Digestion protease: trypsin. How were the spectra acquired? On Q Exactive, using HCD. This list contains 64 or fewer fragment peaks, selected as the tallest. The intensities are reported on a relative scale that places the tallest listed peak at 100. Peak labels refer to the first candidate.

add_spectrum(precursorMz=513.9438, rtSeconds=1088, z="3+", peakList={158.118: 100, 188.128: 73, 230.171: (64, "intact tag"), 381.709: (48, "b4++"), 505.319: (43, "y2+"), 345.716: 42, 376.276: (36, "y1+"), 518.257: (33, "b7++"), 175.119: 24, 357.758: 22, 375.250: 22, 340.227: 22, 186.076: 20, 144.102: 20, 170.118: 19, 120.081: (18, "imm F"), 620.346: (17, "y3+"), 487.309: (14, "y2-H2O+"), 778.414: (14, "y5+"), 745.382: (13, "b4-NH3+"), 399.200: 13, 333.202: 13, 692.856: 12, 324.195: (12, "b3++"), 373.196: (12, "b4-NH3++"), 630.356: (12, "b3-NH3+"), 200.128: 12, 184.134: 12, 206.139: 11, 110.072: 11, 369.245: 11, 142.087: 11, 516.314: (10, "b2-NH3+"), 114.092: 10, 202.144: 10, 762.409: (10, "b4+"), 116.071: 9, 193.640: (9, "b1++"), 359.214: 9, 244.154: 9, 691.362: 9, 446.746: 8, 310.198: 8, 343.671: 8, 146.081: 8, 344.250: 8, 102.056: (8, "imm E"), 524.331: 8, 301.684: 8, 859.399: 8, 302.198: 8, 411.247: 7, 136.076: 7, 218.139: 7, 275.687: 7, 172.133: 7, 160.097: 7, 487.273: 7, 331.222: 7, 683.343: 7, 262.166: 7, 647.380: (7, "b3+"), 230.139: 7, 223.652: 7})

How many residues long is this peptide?
Peptide length = 9 residues.

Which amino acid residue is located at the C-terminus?
Lysine, i.e. K.

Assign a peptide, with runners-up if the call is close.
(tmt)-RFNDGTDEK(tmt)
Chance of being right: 99%
Lower-ranked matches: -

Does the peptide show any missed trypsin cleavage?
The missed-cleavage count is 1, with no cut after R1.

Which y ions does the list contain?
y1, y2, y3 and y5.

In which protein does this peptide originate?
ATP synthase F(1) complex subunit alpha, mitochondrial (Atp5f1a, Q03265), residues 231 to 239.